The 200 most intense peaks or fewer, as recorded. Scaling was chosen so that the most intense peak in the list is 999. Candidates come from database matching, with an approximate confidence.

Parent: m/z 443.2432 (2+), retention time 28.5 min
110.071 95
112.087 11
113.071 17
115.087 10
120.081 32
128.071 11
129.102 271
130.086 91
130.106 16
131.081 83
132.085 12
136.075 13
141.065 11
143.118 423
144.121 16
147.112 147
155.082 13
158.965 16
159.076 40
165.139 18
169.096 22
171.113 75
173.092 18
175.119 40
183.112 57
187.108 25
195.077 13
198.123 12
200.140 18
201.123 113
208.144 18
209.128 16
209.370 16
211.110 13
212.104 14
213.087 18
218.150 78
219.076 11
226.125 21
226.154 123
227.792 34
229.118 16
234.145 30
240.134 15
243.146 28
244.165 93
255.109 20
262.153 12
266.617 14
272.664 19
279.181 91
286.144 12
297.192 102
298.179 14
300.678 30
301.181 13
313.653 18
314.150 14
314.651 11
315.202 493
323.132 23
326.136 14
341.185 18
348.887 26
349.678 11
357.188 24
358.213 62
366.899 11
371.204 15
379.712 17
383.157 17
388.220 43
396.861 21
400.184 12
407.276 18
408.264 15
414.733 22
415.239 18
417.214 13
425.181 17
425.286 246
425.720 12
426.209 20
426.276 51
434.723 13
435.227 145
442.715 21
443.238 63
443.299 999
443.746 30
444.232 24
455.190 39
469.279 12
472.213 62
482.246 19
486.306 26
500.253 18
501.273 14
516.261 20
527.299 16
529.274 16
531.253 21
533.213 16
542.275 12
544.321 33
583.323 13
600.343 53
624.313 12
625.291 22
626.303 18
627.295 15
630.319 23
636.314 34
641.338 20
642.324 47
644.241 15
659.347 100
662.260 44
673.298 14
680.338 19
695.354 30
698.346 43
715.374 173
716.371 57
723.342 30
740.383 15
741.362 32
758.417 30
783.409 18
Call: GLDNKNPK
Probability correct: 99%
Mass error: +0.3 ppm | Backbone bonds with an ion: 7 of 7 | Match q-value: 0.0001 | Organism: Mus musculus | Residues whose order the peaks leave open: none
Ion assignments: y1 at 147.112 | y2 at 244.165 | y3 at 358.213 | y4 at 486.306 | y5 at 600.343 | y5²⁺ at 300.678 | y6 at 715.374 | y7²⁺ at 414.733 | b2 at 171.113 | b3 at 286.144 | b4 at 400.184 | b6 at 642.324 | y1-H2O at 129.102 | y1-NH3 at 130.086 | y2-H2O at 226.154 | y3-NH3 at 341.185 | y4-NH3 at 469.279 | y5-NH3 at 583.323 | y6-NH3 at 698.346 | y6-NH3²⁺ at 349.678 | b4-NH3 at 383.157 | b6-H2O at 624.313 | b6-NH3 at 625.291 | a2 at 143.118 | p-NH3²⁺ at 434.723 | int(NKN) at 357.188 | int(DNKN) at 472.213 | y1-H2O M+1 at 130.106 | a2 M+1 at 144.121 | y5²⁺ M+1 at 301.181 | y6 M+1 at 716.371
Probably co-isolated: EVDRPGSK (2+), giving b2 at 229.118 | y2 at 234.145 | y4 at 388.220 | y5 at 544.321 | y6 at 659.347 | y7 at 758.417

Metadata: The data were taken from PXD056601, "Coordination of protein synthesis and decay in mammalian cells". The sample under study is from Mus musculus. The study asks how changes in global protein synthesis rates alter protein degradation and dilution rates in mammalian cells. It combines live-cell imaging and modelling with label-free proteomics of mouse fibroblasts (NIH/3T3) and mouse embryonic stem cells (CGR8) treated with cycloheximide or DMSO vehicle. Enzyme: trypsin. Mass spectrometer Orbitrap Exploris 480, fragmentation HCD.